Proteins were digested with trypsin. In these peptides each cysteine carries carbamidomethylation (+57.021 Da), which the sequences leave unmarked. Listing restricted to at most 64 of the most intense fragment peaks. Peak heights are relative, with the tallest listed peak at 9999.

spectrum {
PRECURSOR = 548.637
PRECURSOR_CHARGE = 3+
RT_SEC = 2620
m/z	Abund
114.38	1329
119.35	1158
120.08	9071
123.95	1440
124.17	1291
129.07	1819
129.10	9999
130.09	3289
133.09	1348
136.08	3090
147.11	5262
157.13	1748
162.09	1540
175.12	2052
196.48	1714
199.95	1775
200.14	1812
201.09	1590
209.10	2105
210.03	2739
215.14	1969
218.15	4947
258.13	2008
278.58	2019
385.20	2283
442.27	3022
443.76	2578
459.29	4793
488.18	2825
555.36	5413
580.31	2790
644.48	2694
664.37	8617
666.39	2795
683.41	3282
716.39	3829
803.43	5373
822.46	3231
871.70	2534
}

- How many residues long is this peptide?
  15 residues.

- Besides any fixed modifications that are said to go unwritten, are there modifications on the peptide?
  No reportable modification.

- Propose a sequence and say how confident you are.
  {"KLAELQASSEQIQAK": "99%"}

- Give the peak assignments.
  129.10 -> y1-18; 130.09 -> y1-17; 147.11 -> y1; 200.14 -> y2-18; 218.15 -> y2; 442.27 -> b4; 459.29 -> y4; 555.36 -> b5; 666.39 -> b6-17; 683.41 -> b6; 716.39 -> y6; 803.43 -> y7

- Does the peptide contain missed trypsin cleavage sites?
  1 found, after K1.